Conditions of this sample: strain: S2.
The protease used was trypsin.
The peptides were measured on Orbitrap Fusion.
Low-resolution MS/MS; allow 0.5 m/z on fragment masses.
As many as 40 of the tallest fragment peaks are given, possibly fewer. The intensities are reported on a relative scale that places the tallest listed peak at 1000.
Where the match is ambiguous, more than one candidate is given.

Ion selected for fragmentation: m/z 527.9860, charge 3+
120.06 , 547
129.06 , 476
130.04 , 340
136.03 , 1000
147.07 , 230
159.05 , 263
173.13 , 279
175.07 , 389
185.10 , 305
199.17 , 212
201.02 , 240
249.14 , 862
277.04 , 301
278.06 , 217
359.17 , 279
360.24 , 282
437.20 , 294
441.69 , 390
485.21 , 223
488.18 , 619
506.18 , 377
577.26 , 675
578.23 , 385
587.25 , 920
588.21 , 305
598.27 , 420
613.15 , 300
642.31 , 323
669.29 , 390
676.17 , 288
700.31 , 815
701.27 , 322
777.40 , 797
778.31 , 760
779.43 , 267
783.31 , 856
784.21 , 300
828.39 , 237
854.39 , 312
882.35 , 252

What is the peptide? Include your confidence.
- RLNTLANVLVEALR [99%]

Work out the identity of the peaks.
129.06 [a1]; 175.07 [y1]; 359.17 [y3]; 441.69 [b8++]; 485.21 [b4]; 488.18 [y4]; 587.25 [y5]; 588.21 [y5 iso1]; 598.27 [b5]; 669.29 [b6]; 700.31 [y6]; 701.27 [y6 iso1]; 783.31 [b7]; 784.21 [b7 iso1]; 882.35 [b8]